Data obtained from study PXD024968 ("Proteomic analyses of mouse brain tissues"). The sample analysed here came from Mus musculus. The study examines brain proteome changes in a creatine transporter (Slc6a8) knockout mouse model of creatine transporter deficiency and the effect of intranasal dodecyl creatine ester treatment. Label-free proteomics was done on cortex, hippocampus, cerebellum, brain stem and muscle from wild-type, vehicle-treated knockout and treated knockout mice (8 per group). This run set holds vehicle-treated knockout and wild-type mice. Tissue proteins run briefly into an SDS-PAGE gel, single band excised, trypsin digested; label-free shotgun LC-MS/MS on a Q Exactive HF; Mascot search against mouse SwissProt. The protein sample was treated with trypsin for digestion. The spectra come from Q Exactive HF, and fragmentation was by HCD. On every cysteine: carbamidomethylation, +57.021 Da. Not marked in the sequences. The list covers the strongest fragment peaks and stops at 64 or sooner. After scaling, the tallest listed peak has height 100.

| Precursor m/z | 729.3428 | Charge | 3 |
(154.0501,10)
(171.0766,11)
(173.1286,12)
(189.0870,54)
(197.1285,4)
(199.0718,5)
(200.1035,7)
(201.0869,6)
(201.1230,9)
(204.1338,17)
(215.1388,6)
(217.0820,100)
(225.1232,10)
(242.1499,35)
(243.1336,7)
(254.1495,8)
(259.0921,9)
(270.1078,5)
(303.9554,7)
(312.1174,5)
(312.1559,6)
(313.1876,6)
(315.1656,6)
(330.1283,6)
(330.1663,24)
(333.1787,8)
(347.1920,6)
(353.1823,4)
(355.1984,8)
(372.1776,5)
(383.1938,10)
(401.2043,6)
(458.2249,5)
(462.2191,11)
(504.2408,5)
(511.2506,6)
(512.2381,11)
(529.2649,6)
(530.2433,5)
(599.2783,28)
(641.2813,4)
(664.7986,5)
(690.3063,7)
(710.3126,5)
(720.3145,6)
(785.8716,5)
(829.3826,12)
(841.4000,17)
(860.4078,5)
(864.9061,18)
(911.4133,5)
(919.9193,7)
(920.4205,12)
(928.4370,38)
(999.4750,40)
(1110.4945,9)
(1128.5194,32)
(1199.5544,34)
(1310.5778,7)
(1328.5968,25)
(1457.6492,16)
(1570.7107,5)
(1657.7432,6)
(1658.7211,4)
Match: SELQASLEEAEASLEHEEGK
ID confidence: confident
Intensity explained: 87%
Bonds covered: 16 of 19
Neutral mass: 2185.007 Da
Interpreted peaks: 204.1338 = y2+ | 333.1787 = y3+ | 462.2191 = y4+ | 599.2783 = y5+ | 841.4000 = y7+ | 928.4370 = y8+ | 999.4750 = y9+ | 1128.5194 = y10+ | 1199.5544 = y11+ | 1328.5968 = y12+ | 664.7986 = y12++ | 1457.6492 = y13+ | 1570.7107 = y14+ | 785.8716 = y14++ | 1657.7432 = y15+ | 829.3826 = y15++ | 864.9061 = y16++ | 217.0820 = b2+ | 330.1663 = b3+ | 458.2249 = b4+ | 529.2649 = b5+ | 315.1656 = y3-H2O+ | 710.3126 = y6-H2O+ | 911.4133 = y8-NH3+ | 1110.4945 = y10-H2O+ | 1310.5778 = y12-H2O+ | 720.3145 = y13-H2O++ | 919.9193 = y17-H2O++ | 920.4205 = y17-NH3++ | 199.0718 = b2-H2O+ | 312.1559 = b3-H2O+ | 511.2506 = b5-H2O+ | 512.2381 = b5-NH3+ | 189.0870 = a2+ | 173.1286 = internal SL-CO | 200.1035 = internal QA | 201.0869 = internal EA | 201.1230 = internal SL | 215.1388 = internal EL-CO | 225.1232 = internal EL-H2O | 242.1499 = internal LQ | 243.1336 = internal EL | 259.0921 = internal EE | 312.1174 = internal EEA-H2O | 313.1876 = internal LQA | 330.1283 = internal EEA | 372.1776 = internal LEE | 401.2043 = internal ASLE